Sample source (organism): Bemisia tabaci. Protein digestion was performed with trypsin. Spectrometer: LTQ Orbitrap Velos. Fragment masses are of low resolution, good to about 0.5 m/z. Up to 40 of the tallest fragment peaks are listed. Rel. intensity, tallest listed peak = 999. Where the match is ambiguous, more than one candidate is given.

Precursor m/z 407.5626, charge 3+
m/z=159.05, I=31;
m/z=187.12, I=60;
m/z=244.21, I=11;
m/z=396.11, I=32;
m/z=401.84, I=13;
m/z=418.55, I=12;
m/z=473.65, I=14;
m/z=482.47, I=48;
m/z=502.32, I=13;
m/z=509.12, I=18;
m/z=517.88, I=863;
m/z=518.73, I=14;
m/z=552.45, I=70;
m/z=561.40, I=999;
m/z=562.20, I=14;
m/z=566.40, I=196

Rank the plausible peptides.
VSAQNSYKVPK
Posterior probability: 0.90

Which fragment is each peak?
159.05 [a2]; 187.12 [b2]; 482.47 [y8^2]; 517.88 [y9^2]; 552.45 [y10-H2O^2]; 561.40 [y10^2]

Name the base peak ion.
m/z 561.40 = y10^2; the last 10 residues (SAQNSYKVPK), charge 2+.

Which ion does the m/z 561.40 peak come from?
For m/z 561.40, the assignment is y10^2: the last 10 residues (SAQNSYKVPK), charge 2+.

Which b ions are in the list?
b2.